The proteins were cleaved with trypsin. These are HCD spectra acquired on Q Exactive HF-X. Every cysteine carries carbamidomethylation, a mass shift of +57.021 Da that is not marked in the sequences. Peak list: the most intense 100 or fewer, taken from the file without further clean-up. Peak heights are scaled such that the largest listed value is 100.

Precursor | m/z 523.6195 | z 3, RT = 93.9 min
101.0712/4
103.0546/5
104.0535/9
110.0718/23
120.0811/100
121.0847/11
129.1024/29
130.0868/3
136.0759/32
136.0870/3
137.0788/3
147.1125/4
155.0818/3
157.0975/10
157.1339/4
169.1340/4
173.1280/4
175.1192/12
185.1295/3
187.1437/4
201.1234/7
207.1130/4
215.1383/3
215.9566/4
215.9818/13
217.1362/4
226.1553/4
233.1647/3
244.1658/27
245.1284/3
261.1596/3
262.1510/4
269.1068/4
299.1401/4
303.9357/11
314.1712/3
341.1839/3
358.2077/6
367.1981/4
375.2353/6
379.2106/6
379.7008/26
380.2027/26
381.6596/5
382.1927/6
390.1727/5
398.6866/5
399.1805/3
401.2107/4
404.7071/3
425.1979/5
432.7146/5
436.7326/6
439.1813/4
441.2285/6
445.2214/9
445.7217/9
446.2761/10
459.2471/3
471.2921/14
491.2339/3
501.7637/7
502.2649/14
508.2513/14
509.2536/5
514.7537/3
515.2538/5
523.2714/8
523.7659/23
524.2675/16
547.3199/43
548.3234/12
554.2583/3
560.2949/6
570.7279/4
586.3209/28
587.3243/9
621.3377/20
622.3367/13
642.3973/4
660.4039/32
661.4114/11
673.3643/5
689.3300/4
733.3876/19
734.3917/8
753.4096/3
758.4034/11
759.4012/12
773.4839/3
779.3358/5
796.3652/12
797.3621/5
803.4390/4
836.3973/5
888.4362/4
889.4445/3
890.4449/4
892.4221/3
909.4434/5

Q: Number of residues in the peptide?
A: Length: 13 residues.

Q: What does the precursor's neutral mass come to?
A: The neutral mass is 1567.837 Da, from (m/z − 1.00728) × 3.

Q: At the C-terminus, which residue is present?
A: Arginine, i.e. R.

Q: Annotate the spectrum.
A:
- 175.1192: y1 +R
- 262.1510: y2 +S
- 375.2353: y3 +L
- 446.2761: y4 +A
- 547.3199: y5 +T
- 660.4039: y6 +L
- 773.4839: y7 +I
- 554.2583: b4
- 796.3652: b6 +NQ
- 398.6866: b6(2+)
- 909.4434: b7 +I
- 245.1284: y2-NH3
- 358.2077: y3-NH3
- 642.3973: y6-H2O
- 390.1727: b3-NH3
- 779.3358: b6-NH3
- 892.4221: b7-NH3
- 101.0712: imm(Q)
- 120.0811: imm(F)
- 136.0759: imm(Y)
- 121.0847: imm(F)+i
- 137.0788: imm(Y)+i
- 548.3234: y5+i
- 661.4114: y6+i
- 797.3621: b6+i

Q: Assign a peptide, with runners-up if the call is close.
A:
1. YDKFNQILTALSR (very strong)
Likely also present: FKYYSFFDLNPK (3+), giving y1 147.1125, y2 244.1658, y4 471.2921, y5 586.3209, b5 689.3300, y6 733.3876, b6 836.3973